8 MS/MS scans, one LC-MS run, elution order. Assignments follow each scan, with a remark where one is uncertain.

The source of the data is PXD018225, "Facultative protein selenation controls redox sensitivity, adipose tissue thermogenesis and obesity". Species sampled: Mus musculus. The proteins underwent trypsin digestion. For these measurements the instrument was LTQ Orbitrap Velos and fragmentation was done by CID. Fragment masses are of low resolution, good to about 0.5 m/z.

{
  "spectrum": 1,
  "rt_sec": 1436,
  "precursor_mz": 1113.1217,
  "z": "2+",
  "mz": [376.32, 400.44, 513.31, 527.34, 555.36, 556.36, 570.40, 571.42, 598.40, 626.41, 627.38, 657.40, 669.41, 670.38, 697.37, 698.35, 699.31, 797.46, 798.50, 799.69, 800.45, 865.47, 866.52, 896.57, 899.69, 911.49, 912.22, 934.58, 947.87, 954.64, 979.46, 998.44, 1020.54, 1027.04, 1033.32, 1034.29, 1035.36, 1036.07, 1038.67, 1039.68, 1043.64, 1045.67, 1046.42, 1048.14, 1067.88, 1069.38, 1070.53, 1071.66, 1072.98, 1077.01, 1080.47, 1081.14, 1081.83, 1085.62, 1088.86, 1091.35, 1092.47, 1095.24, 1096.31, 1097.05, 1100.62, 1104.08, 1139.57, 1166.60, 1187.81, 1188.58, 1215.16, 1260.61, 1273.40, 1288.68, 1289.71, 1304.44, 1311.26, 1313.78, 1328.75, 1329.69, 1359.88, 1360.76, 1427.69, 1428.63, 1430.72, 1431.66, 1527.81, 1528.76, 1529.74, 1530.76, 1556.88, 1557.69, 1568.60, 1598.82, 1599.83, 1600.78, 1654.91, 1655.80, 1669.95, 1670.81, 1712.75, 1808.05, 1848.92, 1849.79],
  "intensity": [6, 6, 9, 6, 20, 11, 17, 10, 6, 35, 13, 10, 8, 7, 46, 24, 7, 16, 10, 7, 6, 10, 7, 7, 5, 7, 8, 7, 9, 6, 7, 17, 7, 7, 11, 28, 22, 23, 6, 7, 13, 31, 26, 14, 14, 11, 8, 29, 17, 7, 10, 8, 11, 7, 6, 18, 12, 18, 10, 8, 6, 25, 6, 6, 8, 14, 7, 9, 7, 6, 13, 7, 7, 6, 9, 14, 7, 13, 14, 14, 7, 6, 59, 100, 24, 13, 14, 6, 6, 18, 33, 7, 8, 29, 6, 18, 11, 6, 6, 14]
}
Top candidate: (tmt)-TSHAAPAATSGFVGAVGHK(tmt) as its M+1 isotope
Probability: 0.99
Molecular formula: C93[13C]8H160N26[15N]2O28
Monoisotopic mass: 2223.2166 Da
Explained intensity: 32%
From protein: Peroxisomal multifunctional enzyme type 2 (Hsd17b4, P51660)
Peak identities:
m/z 376.32: y1
m/z 513.31: y2
m/z 527.34: a3
m/z 555.36: b3
m/z 570.40: y3
m/z 598.40: a4
m/z 626.41: b4
m/z 627.38: b4 isotope
m/z 669.41: y4
m/z 697.37: b5
m/z 698.35: b5 isotope
m/z 797.46: y6
m/z 798.50: y6 isotope
m/z 865.47: b7
m/z 866.52: b7 isotope
m/z 896.57: y7
m/z 1043.64: y8
m/z 1100.62: y9
m/z 1187.81: y10
m/z 1288.68: y11
m/z 1328.75: b12
m/z 1359.88: y12
m/z 1427.69: b13
m/z 1428.63: b13 isotope
m/z 1430.72: y13
m/z 1431.66: y13 isotope
m/z 1527.81: y14
m/z 1598.82: y15
m/z 1654.91: b16
m/z 1669.95: y16
m/z 1848.92: b18

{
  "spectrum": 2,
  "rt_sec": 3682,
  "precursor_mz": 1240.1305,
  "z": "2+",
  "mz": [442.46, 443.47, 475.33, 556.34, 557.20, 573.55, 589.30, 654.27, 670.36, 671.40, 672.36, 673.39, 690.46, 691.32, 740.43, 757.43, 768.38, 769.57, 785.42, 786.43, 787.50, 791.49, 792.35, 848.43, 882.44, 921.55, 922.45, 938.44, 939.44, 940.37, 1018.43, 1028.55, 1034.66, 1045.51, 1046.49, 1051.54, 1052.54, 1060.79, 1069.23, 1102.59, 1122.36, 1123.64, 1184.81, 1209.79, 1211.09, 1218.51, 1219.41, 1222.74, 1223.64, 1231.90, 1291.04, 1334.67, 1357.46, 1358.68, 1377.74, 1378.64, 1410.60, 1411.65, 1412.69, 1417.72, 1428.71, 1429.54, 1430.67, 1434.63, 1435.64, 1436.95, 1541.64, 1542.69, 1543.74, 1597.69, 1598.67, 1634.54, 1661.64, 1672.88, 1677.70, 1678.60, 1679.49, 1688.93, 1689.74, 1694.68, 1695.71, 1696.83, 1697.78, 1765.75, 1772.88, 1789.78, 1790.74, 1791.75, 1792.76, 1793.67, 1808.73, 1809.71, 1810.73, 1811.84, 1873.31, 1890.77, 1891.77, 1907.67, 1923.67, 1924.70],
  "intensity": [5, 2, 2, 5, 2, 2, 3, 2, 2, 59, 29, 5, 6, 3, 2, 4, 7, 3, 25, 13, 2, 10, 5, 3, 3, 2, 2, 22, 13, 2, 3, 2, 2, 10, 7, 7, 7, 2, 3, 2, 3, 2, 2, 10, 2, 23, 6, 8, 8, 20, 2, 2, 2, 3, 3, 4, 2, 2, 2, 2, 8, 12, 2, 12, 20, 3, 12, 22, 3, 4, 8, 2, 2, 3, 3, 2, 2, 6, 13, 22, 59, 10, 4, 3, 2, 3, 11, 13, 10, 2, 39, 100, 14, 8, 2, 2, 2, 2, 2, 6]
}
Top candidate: (tmt)-IVNDNPYGN(-nh3)GTAIFTTNGATAR
Probability: 0.75
Peak identities:
m/z 475.33: y5
m/z 556.34: b3
m/z 557.20: b3 isotope
m/z 589.30: y6
m/z 671.40: b4
m/z 672.36: b4 isotope
m/z 690.46: y7
m/z 691.32: y7 isotope
m/z 757.43: a5
m/z 768.38: b5-17
m/z 769.57: b5-17 isotope
m/z 785.42: b5
m/z 786.43: b5 isotope
m/z 791.49: y8
m/z 792.35: y8 isotope
m/z 882.44: b6
m/z 938.44: y9
m/z 939.44: y9 isotope
m/z 1028.55: b7-17
m/z 1045.51: b7
m/z 1046.49: b7 isotope
m/z 1051.54: y10
m/z 1102.59: b8
m/z 1231.90: p-17^2
m/z 1377.74: y14
m/z 1410.60: b12-18
m/z 1428.71: b12
m/z 1434.63: y15
m/z 1541.64: b13
m/z 1597.69: y16
m/z 1677.70: y17-17
m/z 1678.60: y17-17 isotope
m/z 1688.93: b14
m/z 1694.68: y17
m/z 1772.88: b15-17
m/z 1789.78: b15
m/z 1790.74: y18-18
m/z 1791.75: y18-17
m/z 1792.76: y18-17 isotope
m/z 1808.73: y18

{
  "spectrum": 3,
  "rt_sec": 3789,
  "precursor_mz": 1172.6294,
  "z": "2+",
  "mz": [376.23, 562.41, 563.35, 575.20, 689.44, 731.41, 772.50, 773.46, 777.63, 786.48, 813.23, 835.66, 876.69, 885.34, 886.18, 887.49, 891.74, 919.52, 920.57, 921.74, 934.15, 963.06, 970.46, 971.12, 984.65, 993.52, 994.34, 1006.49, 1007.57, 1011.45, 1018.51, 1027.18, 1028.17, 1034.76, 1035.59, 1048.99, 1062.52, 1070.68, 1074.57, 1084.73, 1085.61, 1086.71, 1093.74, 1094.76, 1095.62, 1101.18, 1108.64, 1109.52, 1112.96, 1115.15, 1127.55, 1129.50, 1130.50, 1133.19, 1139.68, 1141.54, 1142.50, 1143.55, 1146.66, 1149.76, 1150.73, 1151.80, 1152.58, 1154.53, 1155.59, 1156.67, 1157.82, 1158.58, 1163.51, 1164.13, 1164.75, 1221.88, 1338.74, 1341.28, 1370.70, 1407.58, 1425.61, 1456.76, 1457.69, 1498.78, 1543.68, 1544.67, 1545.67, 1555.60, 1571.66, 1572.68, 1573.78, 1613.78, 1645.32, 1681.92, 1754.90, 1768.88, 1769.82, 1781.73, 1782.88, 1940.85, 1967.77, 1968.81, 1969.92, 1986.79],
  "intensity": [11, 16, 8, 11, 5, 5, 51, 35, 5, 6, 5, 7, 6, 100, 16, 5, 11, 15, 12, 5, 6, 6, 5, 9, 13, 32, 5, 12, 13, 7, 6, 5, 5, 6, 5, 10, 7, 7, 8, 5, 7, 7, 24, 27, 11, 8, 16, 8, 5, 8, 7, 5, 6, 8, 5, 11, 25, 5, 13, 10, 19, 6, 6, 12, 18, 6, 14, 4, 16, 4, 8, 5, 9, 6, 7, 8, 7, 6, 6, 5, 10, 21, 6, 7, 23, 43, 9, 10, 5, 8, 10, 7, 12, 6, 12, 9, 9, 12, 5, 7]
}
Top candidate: (tmt)-ETDRGVSAEYSFPLWK(tmt) as its M+1 isotope
Probability: 0.99
Molecular formula: C102[13C]8H165N23[15N]2O31
Monoisotopic mass: 2342.2312 Da
Explained intensity: 33%
From protein: Sorting and assembly machinery component 50 homolog (Samm50, Q8BGH2)
Peak identities:
m/z 376.23: y1
m/z 562.41: y2
m/z 563.35: y2 isotope
m/z 575.20: b3
m/z 731.41: b4
m/z 772.50: y4
m/z 885.34: y13^2
m/z 887.49: b6
m/z 919.52: y5
m/z 993.52: y15^2
m/z 1006.49: y6
m/z 1146.66: a9
m/z 1152.58: y7-17
m/z 1407.58: b11-17
m/z 1456.76: y10
m/z 1457.69: y10 isotope
m/z 1543.68: a12
m/z 1571.66: b12
m/z 1768.88: y13
m/z 1781.73: b14
m/z 1967.77: b15
m/z 1968.81: b15 isotope

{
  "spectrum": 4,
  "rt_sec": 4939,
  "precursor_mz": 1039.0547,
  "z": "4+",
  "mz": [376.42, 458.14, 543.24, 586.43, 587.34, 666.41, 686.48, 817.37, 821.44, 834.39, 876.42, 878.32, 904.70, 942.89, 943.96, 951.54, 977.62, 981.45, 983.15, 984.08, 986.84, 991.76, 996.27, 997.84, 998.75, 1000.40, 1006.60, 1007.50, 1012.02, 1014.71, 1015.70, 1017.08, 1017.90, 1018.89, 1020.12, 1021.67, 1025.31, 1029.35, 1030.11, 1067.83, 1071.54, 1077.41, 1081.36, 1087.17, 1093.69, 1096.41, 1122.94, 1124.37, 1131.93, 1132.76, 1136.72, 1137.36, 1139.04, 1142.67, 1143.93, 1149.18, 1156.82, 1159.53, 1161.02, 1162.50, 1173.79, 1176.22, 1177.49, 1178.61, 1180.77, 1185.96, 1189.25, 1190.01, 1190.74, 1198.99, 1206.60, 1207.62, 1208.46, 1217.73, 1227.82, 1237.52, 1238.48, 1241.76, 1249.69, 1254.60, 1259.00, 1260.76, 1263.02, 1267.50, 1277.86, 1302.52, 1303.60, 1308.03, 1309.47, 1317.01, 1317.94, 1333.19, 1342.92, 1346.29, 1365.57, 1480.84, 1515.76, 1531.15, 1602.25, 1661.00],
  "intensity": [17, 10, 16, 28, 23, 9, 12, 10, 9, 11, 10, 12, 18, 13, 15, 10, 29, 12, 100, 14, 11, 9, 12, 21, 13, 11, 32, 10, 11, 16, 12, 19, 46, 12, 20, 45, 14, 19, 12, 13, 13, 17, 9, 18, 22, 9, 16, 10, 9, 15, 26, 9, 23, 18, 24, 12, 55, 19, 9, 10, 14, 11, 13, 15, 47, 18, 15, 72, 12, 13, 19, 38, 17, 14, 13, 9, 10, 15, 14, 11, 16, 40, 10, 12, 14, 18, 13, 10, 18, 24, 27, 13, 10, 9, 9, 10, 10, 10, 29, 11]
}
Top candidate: unassigned

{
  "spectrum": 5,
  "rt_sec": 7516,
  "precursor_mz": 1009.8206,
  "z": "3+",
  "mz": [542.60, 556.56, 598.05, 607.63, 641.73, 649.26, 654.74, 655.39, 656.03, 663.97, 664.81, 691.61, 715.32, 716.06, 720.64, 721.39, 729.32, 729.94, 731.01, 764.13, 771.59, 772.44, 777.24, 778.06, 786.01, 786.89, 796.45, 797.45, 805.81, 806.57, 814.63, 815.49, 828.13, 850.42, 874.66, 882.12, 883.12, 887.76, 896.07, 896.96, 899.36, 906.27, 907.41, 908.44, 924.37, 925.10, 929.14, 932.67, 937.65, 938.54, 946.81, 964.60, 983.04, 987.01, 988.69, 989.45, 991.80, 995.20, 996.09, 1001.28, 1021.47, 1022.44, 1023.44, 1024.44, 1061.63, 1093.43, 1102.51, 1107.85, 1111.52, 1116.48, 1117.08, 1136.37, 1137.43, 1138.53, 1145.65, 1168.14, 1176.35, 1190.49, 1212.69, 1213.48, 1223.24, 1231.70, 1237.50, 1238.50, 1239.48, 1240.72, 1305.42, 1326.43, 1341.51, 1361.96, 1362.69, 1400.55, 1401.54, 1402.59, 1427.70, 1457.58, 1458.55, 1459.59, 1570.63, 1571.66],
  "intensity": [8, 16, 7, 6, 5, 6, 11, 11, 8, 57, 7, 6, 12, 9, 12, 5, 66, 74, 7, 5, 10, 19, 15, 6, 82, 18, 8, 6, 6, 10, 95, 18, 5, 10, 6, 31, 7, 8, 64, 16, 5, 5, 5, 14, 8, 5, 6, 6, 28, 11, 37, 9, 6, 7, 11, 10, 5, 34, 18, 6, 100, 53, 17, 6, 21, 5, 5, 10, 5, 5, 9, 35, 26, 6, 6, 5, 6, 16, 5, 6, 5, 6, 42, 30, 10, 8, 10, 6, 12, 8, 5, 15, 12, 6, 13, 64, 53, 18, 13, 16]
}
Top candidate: (tmt)-LD(-h2o)WSHNFTNMLGYTDPQFTELMR
Probability: 0.55
Runners-up: (tmt)-LDWS(-h2o)HNFTNMLGYTDPQFTELMR (confidence 0.25)
Peak identities, assuming the first:
m/z 649.26: y5
m/z 663.97: b9^2
m/z 729.32: y12^2 or b10^2
m/z 772.44: y19^3
m/z 786.01: y13^2 or b11^2
m/z 796.45: y6
m/z 814.63: b12^2
m/z 850.42: b5
m/z 896.07: b13^2
m/z 908.44: y15^2
m/z 924.37: y7
m/z 946.81: b14^2
m/z 1021.47: y8
m/z 1022.44: y8 isotope
m/z 1093.43: b7-18
m/z 1111.52: b7
m/z 1116.48: b17^2
m/z 1136.37: y9
m/z 1137.43: y9 isotope
m/z 1190.49: b18^2
m/z 1237.50: y10
m/z 1238.50: y10 isotope
m/z 1305.42: b20^2
m/z 1361.96: b21^2
m/z 1400.55: y11
m/z 1401.54: y11 isotope
m/z 1457.58: y12 or b10
m/z 1570.63: y13 or b11

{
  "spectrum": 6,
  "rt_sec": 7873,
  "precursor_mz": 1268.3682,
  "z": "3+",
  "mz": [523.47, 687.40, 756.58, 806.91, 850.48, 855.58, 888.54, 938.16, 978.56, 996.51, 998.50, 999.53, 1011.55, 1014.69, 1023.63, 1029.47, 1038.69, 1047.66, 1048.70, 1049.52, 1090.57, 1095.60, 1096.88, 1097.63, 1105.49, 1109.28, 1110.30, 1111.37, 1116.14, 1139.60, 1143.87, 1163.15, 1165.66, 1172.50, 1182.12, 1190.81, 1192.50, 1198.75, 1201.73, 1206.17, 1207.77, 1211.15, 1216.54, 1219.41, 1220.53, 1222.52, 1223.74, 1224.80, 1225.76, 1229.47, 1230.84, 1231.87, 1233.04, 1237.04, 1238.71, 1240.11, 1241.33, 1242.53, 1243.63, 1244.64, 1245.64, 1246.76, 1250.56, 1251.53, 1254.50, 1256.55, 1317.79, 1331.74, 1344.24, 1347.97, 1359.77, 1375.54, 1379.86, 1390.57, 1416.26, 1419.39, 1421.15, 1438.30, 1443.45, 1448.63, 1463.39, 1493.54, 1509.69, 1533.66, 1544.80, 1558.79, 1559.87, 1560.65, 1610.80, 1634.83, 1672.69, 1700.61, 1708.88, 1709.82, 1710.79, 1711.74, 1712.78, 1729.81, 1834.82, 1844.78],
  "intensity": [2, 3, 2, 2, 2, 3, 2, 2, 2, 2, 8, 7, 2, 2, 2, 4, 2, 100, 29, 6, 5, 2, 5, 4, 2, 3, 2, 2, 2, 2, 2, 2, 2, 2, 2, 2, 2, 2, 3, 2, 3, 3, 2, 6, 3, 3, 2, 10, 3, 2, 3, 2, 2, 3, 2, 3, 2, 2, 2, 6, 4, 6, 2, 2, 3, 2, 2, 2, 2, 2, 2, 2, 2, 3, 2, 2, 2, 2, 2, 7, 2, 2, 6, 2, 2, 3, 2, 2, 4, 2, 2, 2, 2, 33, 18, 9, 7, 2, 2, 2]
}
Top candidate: (tmt)-MNIVPIVNTNDAVVPPAEPN(deam)SDLQGVNVISVK(tmt)
Probability: 0.50
Runners-up: (tmt)-MNIVPIVNTNDAVVPPAEPNSDLQ(deam)GVNVISVK(tmt) (confidence 0.15); (tmt)-MNIVPIVNTNDAVVPPAEPNSDLQGVN(deam)VISVK(tmt) (confidence 0.05)
Peak identities, assuming the first:
m/z 687.40: b4
m/z 850.48: y14^2
m/z 888.54: y6
m/z 978.56: b7-18
m/z 1047.66: y18^2
m/z 1558.79: y28^2
m/z 1610.80: b13
m/z 1709.82: b14
m/z 1710.79: b14 isotope

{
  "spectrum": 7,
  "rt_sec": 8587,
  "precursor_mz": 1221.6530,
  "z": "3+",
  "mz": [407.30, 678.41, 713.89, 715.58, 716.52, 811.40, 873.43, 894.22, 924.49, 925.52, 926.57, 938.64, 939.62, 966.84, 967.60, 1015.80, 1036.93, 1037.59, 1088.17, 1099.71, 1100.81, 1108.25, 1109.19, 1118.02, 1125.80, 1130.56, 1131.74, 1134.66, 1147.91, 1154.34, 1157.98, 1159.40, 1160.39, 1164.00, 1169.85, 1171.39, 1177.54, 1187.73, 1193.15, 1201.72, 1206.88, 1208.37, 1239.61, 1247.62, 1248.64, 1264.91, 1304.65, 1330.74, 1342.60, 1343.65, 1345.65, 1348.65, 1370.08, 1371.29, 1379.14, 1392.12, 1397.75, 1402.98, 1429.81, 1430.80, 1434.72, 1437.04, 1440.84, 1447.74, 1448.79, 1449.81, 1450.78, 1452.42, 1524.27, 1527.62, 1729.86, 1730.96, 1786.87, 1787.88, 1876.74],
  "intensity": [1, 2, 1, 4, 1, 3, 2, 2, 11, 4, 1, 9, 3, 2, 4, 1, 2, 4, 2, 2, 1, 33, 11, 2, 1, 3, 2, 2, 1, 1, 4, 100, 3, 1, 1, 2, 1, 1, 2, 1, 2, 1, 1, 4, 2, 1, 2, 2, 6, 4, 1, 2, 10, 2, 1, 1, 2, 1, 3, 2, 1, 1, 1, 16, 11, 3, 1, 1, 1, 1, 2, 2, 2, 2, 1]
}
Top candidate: (tmt)-VEPGQAIPLITVPGQGPPPGGQPDPELLQFC(nem)R as its M+1 isotope
Probability: 0.85
Molecular formula: C163[13C]4H262N41[15N]O48S
Monoisotopic mass: 3660.9177 Da
Explained intensity: 40%
From protein: Chondroitin sulfate proteoglycan 4 (Cspg4, Q8VHY0)
Peak identities:
m/z 811.40: b6
m/z 924.49: b7
m/z 925.52: b7 isotope
m/z 938.64: y16^2
m/z 1108.25: y20^2
m/z 1130.56: y8
m/z 1131.74: y8 isotope
m/z 1157.98: y21^2
m/z 1247.62: b10
m/z 1248.64: b10 isotope
m/z 1342.60: y10
m/z 1343.65: y10 isotope
m/z 1348.65: b11
m/z 1370.08: y25^2
m/z 1429.81: b12-18
m/z 1430.80: b12-18 isotope
m/z 1447.74: b12
m/z 1448.79: b12 isotope
m/z 1786.87: b16
m/z 1787.88: b16 isotope

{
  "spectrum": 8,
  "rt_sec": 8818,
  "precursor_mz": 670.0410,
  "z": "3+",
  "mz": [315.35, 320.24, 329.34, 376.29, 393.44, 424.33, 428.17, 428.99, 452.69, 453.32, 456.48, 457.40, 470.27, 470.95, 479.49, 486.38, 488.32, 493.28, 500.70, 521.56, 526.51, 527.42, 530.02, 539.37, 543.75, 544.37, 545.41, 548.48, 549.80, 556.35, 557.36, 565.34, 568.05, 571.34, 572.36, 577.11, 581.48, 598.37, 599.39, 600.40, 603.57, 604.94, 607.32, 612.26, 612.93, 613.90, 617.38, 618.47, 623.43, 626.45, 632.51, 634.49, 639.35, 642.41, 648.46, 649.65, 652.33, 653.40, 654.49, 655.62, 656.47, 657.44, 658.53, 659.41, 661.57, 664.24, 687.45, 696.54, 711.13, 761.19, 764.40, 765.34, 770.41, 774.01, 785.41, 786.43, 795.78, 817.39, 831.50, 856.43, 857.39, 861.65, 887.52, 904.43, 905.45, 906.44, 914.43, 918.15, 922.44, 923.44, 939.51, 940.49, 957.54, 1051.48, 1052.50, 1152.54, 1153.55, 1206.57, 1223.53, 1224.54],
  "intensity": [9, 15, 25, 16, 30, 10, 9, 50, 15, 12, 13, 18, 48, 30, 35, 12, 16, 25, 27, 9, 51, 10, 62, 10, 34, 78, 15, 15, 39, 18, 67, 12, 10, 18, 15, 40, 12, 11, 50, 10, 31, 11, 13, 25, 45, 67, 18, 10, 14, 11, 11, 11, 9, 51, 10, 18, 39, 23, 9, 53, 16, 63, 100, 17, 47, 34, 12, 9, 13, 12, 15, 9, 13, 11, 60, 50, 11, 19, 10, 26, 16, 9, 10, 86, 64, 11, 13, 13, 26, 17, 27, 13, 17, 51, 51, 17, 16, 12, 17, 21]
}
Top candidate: no reliable match